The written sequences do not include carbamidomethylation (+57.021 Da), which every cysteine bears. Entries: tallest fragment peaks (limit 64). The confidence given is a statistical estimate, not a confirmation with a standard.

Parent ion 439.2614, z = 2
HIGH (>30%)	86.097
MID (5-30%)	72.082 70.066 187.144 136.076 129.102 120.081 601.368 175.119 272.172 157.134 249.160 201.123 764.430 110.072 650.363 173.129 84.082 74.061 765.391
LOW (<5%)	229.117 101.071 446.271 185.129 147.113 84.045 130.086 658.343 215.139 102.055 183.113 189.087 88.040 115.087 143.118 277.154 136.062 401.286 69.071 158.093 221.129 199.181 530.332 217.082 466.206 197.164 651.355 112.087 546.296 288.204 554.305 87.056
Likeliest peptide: IYAELLR (high, 99%)
Mods: none
Calculated monoisotopic mass: 876.5069 Da
Precursor mass error: +1.5 ppm
Bond coverage: 6 of 6
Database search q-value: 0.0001
Source protein: GNAT family N-acetyltransferase (MXAN_6093, Q1CZE5)
Neutral mass: 876.508 Da
Explained peaks: 84.045 E-H2O immonium, 86.097 L/I immonium, 102.055 E immonium, 112.087 R-NH3 immonium, 136.076 Y immonium, 158.093 y1-NH3, 175.119 y1, 249.160 a2, 277.154 b2, 288.204 y2, 401.286 y3, 530.332 y4, 601.368 y5, 764.430 y6

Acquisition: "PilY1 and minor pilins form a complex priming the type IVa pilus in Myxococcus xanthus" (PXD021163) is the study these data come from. The sample was taken from Myxococcus xanthus DK 1622. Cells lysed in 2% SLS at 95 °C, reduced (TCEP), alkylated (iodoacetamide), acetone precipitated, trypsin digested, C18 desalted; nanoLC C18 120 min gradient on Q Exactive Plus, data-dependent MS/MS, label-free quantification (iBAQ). Sample conditions: strain: DK1622 derivative. The peptides come from proteins digested with trypsin.